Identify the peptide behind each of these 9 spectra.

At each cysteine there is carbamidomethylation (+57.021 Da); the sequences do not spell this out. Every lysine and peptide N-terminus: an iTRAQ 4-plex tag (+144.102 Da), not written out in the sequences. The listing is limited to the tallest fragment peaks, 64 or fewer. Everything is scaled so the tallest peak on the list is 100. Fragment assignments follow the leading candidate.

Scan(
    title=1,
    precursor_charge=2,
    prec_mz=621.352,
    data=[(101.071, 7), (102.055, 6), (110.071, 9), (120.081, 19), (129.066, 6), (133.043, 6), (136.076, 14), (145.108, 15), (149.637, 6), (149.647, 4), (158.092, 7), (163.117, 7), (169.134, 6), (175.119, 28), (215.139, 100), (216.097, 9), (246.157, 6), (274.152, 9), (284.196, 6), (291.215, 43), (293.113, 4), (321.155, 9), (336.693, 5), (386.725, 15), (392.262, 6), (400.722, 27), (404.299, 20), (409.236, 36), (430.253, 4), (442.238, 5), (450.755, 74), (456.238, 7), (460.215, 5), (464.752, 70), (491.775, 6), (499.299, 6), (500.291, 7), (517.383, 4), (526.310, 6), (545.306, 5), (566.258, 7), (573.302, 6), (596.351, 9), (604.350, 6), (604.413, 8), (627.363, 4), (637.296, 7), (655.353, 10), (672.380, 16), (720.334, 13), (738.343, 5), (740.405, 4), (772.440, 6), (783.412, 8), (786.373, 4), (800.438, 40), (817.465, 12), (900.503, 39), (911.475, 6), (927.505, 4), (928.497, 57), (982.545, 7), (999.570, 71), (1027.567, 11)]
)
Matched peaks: 215.139 = y2+, 274.152 = b1+, 430.253 = b2+, 672.380 = b4+, 336.693 = b4++, 800.438 = b5+, 400.722 = b5++, 928.497 = b6+, 464.752 = b6++, 1027.567 = b7+, 526.310 = b3-NH3+, 655.353 = b4-NH3+, 783.412 = b5-NH3+, 911.475 = b6-NH3+, 456.238 = b6-NH3++, 246.157 = a1+, 772.440 = a5+, 900.503 = a6+, 999.570 = a7+, 101.071 = imm Q, 102.055 = imm E, 145.108 = cleaved tag
Assignment: ERLEQQVPV
Probability: 0.95
Next best: -
Modified residues: only the fixed ones
Explained intensity: 53%
Source protein: Large ribosomal subunit protein uL3 (Rpl3, P27659)

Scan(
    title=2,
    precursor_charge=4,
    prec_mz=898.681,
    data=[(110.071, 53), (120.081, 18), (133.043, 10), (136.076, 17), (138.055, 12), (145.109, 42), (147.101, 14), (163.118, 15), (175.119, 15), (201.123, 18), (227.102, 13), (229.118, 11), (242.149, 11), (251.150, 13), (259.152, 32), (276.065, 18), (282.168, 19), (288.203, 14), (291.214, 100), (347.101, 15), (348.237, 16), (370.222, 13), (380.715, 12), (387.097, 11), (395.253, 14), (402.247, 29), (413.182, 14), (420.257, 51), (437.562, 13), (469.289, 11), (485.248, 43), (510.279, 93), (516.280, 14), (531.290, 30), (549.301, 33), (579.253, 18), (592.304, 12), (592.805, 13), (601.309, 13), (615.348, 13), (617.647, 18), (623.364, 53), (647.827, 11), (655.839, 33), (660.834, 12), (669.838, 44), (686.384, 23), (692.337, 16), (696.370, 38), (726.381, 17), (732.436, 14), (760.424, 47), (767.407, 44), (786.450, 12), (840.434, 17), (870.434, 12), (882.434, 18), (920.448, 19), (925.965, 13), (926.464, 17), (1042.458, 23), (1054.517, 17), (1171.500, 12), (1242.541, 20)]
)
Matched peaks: 291.214 = y1+, 420.257 = y2+, 549.301 = y3+, 696.370 = y4+, 767.407 = y5+, 882.434 = y6+, 1042.458 = y7+, 1171.500 = y8+, 1242.541 = y9+, 282.168 = b1+, 395.253 = b2+, 510.279 = b3+, 623.364 = b4+, 760.424 = b5+, 380.715 = b5++, 601.309 = b9++, 669.838 = b10++, 726.381 = b11++, 840.434 = b13++, 925.965 = b15++, 617.647 = b15+++, 1054.517 = b18++, 402.247 = y2-H2O+, 531.290 = y3-H2O+, 592.304 = b9-H2O++, 660.834 = b10-H2O++, 201.123 = internal-ID-CO, 227.102 = internal-PE, 229.118 = internal-ID, 242.149 = internal-LQ, 251.150 = internal-IH, 276.065 = internal-CD, 347.101 = internal-CDA, 579.253 = internal-PENTH, 692.337 = internal-PENTHI, 110.071 = imm H, 120.081 = imm F, 133.043 = imm C(cam), 145.109 = cleaved tag, 592.805 = b9-H2O++ isotope, 926.464 = b15++ isotope
Assignment: HIDIHPENTHILDGNAADLQAECDAFEEK at M+1
Probability: 0.95
Next best: -
Modified residues: only the fixed ones
Explained intensity: 74%
Source protein: Glucosamine-6-phosphate deaminase 1 (Gnpda1, O88958)

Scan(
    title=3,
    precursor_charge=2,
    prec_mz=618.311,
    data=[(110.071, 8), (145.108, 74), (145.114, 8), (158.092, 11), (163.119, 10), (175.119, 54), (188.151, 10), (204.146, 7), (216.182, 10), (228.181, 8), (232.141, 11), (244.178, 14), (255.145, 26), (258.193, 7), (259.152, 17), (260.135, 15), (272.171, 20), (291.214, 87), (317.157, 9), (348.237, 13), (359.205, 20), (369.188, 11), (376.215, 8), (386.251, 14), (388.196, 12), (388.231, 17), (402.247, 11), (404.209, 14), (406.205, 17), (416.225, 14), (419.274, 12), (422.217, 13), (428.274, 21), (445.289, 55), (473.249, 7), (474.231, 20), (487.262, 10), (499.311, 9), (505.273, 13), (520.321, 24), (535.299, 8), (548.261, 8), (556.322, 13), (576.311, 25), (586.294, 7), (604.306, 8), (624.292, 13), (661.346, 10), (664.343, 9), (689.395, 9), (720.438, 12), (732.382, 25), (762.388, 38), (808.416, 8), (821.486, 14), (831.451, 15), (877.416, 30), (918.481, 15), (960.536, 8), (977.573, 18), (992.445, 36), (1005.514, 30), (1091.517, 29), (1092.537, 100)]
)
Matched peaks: 175.119 = y1+, 272.171 = y2+, 762.388 = y6+, 877.416 = y7+, 992.445 = y8+, 244.178 = b1+, 359.205 = b2+, 474.231 = b3+, 158.092 = y1-NH3+, 255.145 = y2-NH3+, 369.188 = y3-NH3+, 216.182 = a1+, 145.108 = cleaved tag
Assignment: VN[Deamidated]DFTQNPR
Probability: 0.99
Next best: -
Modified residues: deamidation on N2
Explained intensity: 30%
Source protein: Ropporin-1 (Ropn1, Q9ESG2)

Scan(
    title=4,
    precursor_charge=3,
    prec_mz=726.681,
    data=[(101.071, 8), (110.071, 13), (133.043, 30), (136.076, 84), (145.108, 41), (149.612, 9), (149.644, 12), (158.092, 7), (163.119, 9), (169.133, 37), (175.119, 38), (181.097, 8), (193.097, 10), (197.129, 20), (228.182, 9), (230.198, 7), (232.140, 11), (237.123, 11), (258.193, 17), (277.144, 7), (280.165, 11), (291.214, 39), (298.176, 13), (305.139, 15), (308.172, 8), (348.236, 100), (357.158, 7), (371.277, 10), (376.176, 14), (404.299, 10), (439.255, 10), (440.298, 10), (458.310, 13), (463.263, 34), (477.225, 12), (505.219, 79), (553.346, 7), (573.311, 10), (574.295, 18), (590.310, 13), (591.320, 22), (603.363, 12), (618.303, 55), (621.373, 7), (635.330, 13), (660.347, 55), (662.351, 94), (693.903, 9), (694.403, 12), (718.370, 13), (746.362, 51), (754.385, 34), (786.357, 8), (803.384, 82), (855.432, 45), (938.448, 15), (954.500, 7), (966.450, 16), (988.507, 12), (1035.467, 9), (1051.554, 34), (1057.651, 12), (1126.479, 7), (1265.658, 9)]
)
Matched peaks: 291.214 = y1+, 348.236 = y2+, 463.263 = y3+, 591.320 = y4+, 754.385 = y5+, 855.432 = y6+, 954.500 = y7+, 1051.554 = y8+, 305.139 = b1+, 376.176 = b2+, 505.219 = b3+, 618.303 = b4+, 746.362 = b5+, 803.384 = b6+, 966.450 = b7+, 1126.479 = b8+, 573.311 = y4-H2O+, 574.295 = y4-NH3+, 786.357 = b6-NH3+, 277.144 = a1+, 477.225 = a3+, 590.310 = a4+, 718.370 = a5+, 938.448 = a7+, 169.133 = internal-PV-CO, 197.129 = internal-PV, 280.165 = internal-PVT-H2O, 298.176 = internal-PVT, 357.158 = internal-CPV, 101.071 = imm Q, 133.043 = imm C(cam), 136.076 = imm Y, 145.108 = cleaved tag
Assignment: CAELQGYCPVTYQDGK at M+1
Probability: 0.99
Next best: -
Modified residues: only the fixed ones
Explained intensity: 68%
Source protein: Adenylate kinase 9 (Ak9, G3UYQ4)

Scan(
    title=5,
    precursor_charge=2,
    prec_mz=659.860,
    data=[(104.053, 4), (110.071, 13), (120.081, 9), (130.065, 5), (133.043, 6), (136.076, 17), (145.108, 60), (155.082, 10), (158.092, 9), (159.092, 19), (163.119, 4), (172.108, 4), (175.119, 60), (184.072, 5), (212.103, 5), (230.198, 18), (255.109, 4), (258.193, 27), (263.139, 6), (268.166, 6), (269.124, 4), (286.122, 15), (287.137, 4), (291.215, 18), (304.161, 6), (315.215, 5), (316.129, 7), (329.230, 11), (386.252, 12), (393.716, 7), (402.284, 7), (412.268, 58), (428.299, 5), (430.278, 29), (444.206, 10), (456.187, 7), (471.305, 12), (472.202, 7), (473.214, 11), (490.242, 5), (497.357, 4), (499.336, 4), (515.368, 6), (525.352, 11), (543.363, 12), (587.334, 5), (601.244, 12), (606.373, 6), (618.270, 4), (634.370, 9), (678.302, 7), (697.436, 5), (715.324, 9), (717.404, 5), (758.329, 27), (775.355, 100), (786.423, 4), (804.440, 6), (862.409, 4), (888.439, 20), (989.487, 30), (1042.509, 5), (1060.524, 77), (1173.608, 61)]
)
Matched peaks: 175.119 = y1+, 304.161 = y2+, 490.242 = y3+, 678.302 = y5+, 775.355 = y6+, 888.439 = y7+, 989.487 = y8+, 1060.524 = y9+, 258.193 = b1+, 329.230 = b2+, 430.278 = b3+, 543.363 = b4+, 697.436 = b6+, 158.092 = y1-NH3+, 287.137 = y2-NH3+, 473.214 = y3-NH3+, 758.329 = y6-NH3+, 1042.509 = y9-H2O+, 412.268 = b3-H2O+, 525.352 = b4-H2O+, 230.198 = a1+, 402.284 = a3+, 515.368 = a4+, 155.082 = internal-PG, 268.166 = internal-LPG, 286.122 = internal-PGM, 316.129 = internal-WE, 472.202 = internal-PGMW, 601.244 = internal-PGMWE, 104.053 = imm M, 159.092 = imm W, 145.108 = cleaved tag
Assignment: IATLPGMWER at M+1
Probability: 0.99
Next best: -
Modified residues: only the fixed ones
Explained intensity: 71%
Source protein: Kynurenine--oxoglutarate transaminase 3 (Kyat3, Q71RI9)

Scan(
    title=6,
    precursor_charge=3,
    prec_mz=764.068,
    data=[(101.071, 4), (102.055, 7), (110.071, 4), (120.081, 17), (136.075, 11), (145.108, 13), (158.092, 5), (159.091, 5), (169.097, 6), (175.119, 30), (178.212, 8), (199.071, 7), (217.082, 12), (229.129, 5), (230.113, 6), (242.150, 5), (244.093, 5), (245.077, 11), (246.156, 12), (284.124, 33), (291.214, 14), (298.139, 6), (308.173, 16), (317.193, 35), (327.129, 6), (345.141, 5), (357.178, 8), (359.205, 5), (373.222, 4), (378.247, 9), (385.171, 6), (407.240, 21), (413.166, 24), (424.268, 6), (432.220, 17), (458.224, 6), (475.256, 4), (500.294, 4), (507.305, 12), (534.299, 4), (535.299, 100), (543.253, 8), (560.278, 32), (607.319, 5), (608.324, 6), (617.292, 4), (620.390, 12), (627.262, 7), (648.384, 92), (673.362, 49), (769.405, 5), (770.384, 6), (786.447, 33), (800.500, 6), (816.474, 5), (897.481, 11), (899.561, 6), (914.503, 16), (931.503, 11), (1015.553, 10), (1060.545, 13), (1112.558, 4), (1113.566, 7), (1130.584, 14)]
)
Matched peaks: 175.119 = y1+, 246.156 = y2+, 317.193 = y3+, 432.220 = y4+, 560.278 = y5+, 673.362 = y6+, 786.447 = y7+, 914.503 = y8+, 1015.553 = y9+, 1130.584 = y10+, 308.173 = b1+, 407.240 = b2+, 535.299 = b3+, 648.384 = b4+, 816.474 = b6+, 931.503 = b7+, 1060.545 = b8+, 158.092 = y1-NH3+, 229.129 = y2-NH3+, 543.253 = y5-NH3+, 897.481 = y8-NH3+, 507.305 = a3+, 620.390 = a4+, 169.097 = internal-PA, 199.071 = internal-DT-H2O, 217.082 = internal-DT, 230.113 = internal-TQ, 242.150 = internal-QL, 244.093 = internal-QD, 245.077 = internal-DE, 284.124 = internal-PAD, 327.129 = internal-DTQ-H2O, 345.141 = internal-DTQ, 357.178 = internal-LQD, 413.166 = internal-PADE, 458.224 = internal-DTQL, 627.262 = internal-PADEVD, 101.071 = imm Q, 102.055 = imm E, 136.075 = imm Y, 145.108 = cleaved tag
Assignment: YVQLPADEVDTQLLQDAAR at M+1
Probability: 0.99
Next best: -
Modified residues: only the fixed ones
Explained intensity: 83%
Source protein: U6 snRNA-associated Sm-like protein LSm2 (Lsm2, O35900)

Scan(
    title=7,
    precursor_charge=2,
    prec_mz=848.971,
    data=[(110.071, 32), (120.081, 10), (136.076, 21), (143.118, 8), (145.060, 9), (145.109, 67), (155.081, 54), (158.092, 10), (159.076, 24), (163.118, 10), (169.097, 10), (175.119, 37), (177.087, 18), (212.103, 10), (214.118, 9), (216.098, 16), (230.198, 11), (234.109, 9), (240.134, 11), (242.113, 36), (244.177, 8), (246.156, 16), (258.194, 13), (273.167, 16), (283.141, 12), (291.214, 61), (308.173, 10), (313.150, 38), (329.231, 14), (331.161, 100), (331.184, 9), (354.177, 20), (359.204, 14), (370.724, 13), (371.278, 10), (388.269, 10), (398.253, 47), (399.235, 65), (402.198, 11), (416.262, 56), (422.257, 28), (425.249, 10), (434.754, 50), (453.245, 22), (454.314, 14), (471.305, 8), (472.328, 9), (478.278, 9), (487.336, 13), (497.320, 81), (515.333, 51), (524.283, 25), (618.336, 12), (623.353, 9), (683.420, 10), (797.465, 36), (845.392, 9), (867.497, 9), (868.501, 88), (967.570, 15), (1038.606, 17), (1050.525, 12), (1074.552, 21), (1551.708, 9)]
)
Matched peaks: 177.087 = y2+, 234.109 = y3+, 331.161 = y4+, 402.198 = y5+, 258.194 = b1+, 329.231 = b2+, 416.262 = b3+, 515.333 = b4+, 683.420 = b6+, 797.465 = b8+, 868.501 = b9+, 967.570 = b10+, 1038.606 = b11+, 159.076 = y2-H2O+, 216.098 = y3-H2O+, 313.150 = y4-H2O+, 398.253 = b3-H2O+, 497.320 = b4-H2O+, 230.198 = a1+, 388.269 = a3+, 487.336 = a4+, 145.060 = internal-GS, 155.081 = internal-PG, 169.097 = internal-PA, 240.134 = internal-AAP, 242.113 = internal-PGS, 283.141 = internal-PAGG, 354.177 = internal-PAGGA, 453.245 = internal-PAGGAV, 145.109 = cleaved tag
Assignment: LASVPAGGAVAVSAAPGSA
Probability: 0.99
Next best: -
Modified residues: only the fixed ones
Explained intensity: 60%

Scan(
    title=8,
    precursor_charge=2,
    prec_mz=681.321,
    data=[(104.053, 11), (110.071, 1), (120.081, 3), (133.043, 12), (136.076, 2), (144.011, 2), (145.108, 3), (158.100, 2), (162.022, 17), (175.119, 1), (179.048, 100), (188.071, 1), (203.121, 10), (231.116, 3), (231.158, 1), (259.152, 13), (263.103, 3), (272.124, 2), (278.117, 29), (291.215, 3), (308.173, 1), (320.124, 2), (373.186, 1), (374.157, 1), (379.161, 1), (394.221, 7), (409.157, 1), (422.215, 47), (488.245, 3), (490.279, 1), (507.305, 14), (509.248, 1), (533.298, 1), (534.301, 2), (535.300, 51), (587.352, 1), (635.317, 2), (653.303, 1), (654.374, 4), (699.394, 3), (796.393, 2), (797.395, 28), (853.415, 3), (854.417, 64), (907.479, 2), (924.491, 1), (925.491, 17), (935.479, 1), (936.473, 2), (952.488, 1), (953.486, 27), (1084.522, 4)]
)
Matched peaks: 179.048 = y1+, 278.117 = y2+, 409.157 = y3+, 259.152 = b1+, 422.215 = b2+, 535.300 = b3+, 797.395 = b5+, 854.417 = b6+, 953.486 = b7+, 1084.522 = b8+, 935.479 = b7-H2O+, 231.158 = a1+, 394.221 = a2+, 507.305 = a3+, 925.491 = a7+, 203.121 = internal-VM-CO, 231.116 = internal-VM, 263.103 = internal-FD, 272.124 = internal-DGV, 320.124 = internal-FDG, 104.053 = imm M, 120.081 = imm F, 133.043 = imm C(cam), 136.076 = imm Y, 145.108 = cleaved tag
Assignment: NYIFDGVMVC
Probability: 0.99
Next best: -
Modified residues: only the fixed ones
Explained intensity: 88%
Source protein: Flavin-containing monooxygenase (Gm4846, B2RWH8)

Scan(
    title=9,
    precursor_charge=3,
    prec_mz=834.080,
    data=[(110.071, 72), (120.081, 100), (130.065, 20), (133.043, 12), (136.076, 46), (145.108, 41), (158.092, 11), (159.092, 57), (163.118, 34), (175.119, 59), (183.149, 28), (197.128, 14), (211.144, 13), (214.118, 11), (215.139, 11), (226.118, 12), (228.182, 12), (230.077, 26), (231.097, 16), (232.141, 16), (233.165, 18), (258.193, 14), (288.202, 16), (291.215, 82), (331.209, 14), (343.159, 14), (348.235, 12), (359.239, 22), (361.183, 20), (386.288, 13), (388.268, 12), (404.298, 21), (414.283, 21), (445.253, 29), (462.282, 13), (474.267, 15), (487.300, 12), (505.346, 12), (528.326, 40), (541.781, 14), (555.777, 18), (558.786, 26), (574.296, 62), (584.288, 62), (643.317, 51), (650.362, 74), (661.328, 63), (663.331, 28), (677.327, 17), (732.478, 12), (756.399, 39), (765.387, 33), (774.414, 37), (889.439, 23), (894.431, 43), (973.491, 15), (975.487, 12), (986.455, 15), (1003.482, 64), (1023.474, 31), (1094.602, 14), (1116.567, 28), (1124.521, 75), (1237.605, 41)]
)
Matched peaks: 175.119 = y1+, 288.202 = y2+, 359.239 = y3+, 487.300 = y4+, 650.362 = y5+, 765.387 = y6+, 894.431 = y7+, 1023.474 = y8+, 1124.521 = y9+, 1237.605 = y10+, 232.141 = b1+, 331.209 = b2+, 445.253 = b3+, 574.296 = b4+, 661.328 = b5+, 774.414 = b6+, 889.439 = b7+, 1003.482 = b8+, 1116.567 = b9+, 158.092 = y1-NH3+, 643.317 = b5-H2O+, 756.399 = b6-H2O+, 986.455 = b8-NH3+, 975.487 = a8+, 197.128 = internal-IT-H2O, 214.118 = internal-VN, 215.139 = internal-IT, 230.077 = internal-N[Deamidated]N, 231.097 = internal-TE, 343.159 = internal-VNE, 120.081 = imm F, 136.076 = imm Y, 145.108 = cleaved tag
Assignment: SVNESLN[Deamidated]NLFITEEDYQALR
Probability: 0.90
Next best: SVNESLNN[Deamidated]LFITEEDYQALR (confidence 0.05)
The peaks do not settle the modification site.
Modified residues: deamidation on N7
Explained intensity: 60%

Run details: Taxon: Mus musculus. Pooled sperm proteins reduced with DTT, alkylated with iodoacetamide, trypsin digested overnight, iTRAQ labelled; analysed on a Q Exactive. Experimental condition: material: sperm; itraq mix: Cmtm4 knockout and wild type. Digestion protease: trypsin. Tandem mass spectra were obtained on Q Exactive.